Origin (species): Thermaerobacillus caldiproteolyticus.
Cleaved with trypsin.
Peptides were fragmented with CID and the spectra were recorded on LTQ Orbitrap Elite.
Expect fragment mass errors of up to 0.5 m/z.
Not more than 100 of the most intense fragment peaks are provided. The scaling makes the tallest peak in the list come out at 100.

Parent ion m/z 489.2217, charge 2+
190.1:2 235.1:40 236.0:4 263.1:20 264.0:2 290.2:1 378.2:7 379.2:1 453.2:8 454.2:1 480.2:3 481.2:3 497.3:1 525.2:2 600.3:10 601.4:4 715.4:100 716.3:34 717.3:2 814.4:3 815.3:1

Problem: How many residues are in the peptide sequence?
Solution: Length: 7 residues.

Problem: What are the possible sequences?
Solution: YVDFYDR
Certainty: confident, 99%
Other possibilities: none close

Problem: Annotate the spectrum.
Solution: 715.4 -> y5, 235.1 -> a2, 716.3 -> y5+i, 263.1 -> b2, 600.3 -> y4, 453.2 -> y3, 378.2 -> b3, 601.4 -> y4+i, 814.4 -> y6, 480.2 -> precursor-H2O(2+), 525.2 -> b4, 815.3 -> y6+i, 454.2 -> y3+i, 290.2 -> y2, 379.2 -> b3+i

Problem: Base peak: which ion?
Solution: The peak at m/z 715.4 is y5: the last 5 residues (DFYDR), charge 1+.

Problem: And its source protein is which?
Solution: Uncharacterized protein (HNR31_000667, A0A7V9Z4S7), residues 625 to 631.

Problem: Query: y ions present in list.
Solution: y2, y3, y4, y5 and y6.